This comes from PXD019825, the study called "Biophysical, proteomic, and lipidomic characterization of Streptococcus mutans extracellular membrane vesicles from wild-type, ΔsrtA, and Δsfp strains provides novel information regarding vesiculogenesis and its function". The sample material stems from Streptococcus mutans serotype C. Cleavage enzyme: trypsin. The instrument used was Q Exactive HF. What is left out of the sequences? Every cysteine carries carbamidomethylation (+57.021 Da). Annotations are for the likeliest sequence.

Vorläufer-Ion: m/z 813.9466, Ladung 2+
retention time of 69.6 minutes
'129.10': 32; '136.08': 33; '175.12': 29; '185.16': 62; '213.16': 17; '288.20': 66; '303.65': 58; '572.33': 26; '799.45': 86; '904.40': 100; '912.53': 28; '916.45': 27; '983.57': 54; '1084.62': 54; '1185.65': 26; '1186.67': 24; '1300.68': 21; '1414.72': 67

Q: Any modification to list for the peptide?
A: No modification to report.

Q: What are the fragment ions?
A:
175.12: y1
288.20: y2
572.33: y4
799.45: y6
912.53: y7
983.57: y8
1084.62: y9
1185.65: y10
1300.68: y11
1414.72: y12
213.16: b2
185.16: a2

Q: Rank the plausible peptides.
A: {"LVNDTTAINLHFIR": "90%"}

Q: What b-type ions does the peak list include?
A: b2.

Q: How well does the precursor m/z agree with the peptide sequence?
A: Referenced to the computed m/z of 813.9517, the error is -6.3 ppm.

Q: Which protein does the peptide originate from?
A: UTP--glucose-1-phosphate uridylyltransferase (gluA, O66123), residues 91 to 104.